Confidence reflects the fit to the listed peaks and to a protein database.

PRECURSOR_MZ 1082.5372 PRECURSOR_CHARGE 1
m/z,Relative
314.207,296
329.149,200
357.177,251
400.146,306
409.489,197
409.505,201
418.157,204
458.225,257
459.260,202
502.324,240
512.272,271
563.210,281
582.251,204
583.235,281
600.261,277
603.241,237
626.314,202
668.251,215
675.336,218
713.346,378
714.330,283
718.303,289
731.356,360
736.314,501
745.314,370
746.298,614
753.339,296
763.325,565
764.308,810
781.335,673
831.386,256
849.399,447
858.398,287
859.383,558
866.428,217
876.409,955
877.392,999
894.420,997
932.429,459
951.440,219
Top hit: YSNSESLLGL
Probability: 0.99
Modifications: none
Precursor mass error: +0.7 ppm
Intensity explained: 46%
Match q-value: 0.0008
Source protein: E3 SUMO-protein ligase RanBP2 (RANBP2, P49792)
Species: Homo sapiens
Annotated peaks:
- 877.392: b8-NH3
- 894.420: b8
- 876.409: b8-H2O
- 764.308: b7-NH3
- 781.335: b7
- 763.325: b7-H2O
- 753.339: a7
- 314.207: int SLL
- 563.210: b5-H2O
- 502.324: y5
- 951.440: b9
- 866.428: a8
- 668.251: b6
- 418.157: int SNSE

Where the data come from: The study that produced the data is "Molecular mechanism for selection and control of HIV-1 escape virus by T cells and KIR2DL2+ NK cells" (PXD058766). Species listed for the study: Homo sapiens and Human immunodeficiency virus 1. Sample details: strain: CD4.221-C*12:02; material: B lymphoblastoid cells; treatment: HIV-1 NL4-3 PolV472A infection; genotype: virus Pol V472A mutant; time: 3 days post infection; extract: HLA class I peptides (W6/32 immunoprecipitation); fraction: odd fraction pool. No protease was used to prepare these peptides. Instrument | Q Exactive HF.